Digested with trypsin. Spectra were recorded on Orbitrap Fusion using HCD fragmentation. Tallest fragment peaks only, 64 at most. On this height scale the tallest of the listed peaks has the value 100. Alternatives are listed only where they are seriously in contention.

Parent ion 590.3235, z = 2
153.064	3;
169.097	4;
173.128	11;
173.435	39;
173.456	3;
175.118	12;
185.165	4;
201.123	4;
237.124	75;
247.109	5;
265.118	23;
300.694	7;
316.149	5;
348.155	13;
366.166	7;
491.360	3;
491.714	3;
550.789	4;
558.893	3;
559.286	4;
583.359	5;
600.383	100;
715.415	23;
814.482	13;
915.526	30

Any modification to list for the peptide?
Negative.

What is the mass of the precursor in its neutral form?
1178.632 Da, found by subtracting 1.00728 from the m/z and multiplying the difference by 2.

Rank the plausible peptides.
TYTVDPISKR, 0.99

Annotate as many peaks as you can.
173.128 = internal-TV-CO, 175.118 = y1, 201.123 = internal-TV, 237.124 = a2, 247.109 = b2-H2O, 265.118 = b2, 300.694 = y5++, 316.149 = internal-TVD, 348.155 = b3-H2O, 366.166 = b3, 583.359 = y5-NH3, 600.383 = y5, 715.415 = y6, 814.482 = y7, 915.526 = y8

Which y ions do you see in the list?
y1, y5, y6, y7 and y8.

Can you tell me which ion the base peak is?
mz=600.383; ion=y5; description=the last 5 residues (PISKR), charge 1+

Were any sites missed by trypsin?
Uncut after K9; total 1.

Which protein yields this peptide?
Recombinase Tn1549-like, CTn2-Orf34 (CD630_04360, Q188M4), residues 263 to 272.